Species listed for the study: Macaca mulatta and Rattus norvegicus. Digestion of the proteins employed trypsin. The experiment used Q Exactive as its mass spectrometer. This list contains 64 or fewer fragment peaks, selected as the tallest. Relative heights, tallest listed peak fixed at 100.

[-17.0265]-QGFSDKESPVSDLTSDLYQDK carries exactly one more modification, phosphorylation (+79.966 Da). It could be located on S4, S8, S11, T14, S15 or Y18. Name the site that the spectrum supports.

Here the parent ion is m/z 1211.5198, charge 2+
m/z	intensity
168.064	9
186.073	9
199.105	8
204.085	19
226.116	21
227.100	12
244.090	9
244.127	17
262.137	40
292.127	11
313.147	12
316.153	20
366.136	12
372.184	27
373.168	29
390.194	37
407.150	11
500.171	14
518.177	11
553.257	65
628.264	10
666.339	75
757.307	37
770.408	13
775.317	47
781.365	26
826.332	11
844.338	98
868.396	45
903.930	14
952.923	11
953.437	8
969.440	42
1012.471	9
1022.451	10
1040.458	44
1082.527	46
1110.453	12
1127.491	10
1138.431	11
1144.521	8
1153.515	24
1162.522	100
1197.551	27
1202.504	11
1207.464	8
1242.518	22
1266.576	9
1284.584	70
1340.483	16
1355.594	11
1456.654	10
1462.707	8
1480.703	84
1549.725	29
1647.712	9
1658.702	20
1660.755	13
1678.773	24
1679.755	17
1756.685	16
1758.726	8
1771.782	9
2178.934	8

The observation of b(10) at 1138.431, y(11) at 1284.584 and y(13) at 1480.703 is consistent with S8 and inconsistent with S11. There is a fit between b(7) at 775.317, y(16)^2 at 952.923 and y(14) at 1647.712 and S8, and none between b(7) at 775.317, y(16)^2 at 952.923 and y(14) at 1647.712 and S4. The ion evidence from y(9) at 1082.527, y(11) at 1284.584 and y(13) at 1480.703 matches a modified S8 and not a modification on T14. Site = S8; peptide = [-17.0265]-QGFSDKES[+79.9663]PVSDLTSDLYQDK.

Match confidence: firm
Identified fragments:
ion	m/z
precursor-H3PO4^2	1162.522
b(8)-H3PO4	844.338
y(13)	1480.703
y(5)	666.339
y(11)	1284.584
y(4)	553.257
b(7)	775.317
y(9)	1082.527
y(7)	868.396
b(10)-H3PO4	1040.458
y(8)	969.440
y(2)	262.137
y(3)	390.194
b(7)-H2O	757.307
y(3)-NH3	373.168
y(14)-H3PO4	1549.725
y(3)-H2O	372.184
y(10)	1197.551
y(6)	781.365
y(15)-H3PO4	1678.773
b(12)-H3PO4	1242.518
b(16)-H3PO4	1658.702
y(2)-H2O	244.127
b(12)	1340.483
b(16)	1756.685
b(5)-H2O	500.171
y(16)-H3PO4^2	903.930
precursor-H2O^2	1202.504
b(13)-H3PO4	1355.594
b(10)	1138.431
int. YQ	292.127
int. YQD	407.150
y(16)^2	952.923
b(6)-H2O	628.264
b(14)-H3PO4	1456.654
y(19)^2	1127.491
b(17)-H3PO4	1771.782
y(14)	1647.712
y(11)-H2O	1266.576
int. QD	244.090
b(11)-H2O	1207.464
y(15)-H2O	1758.726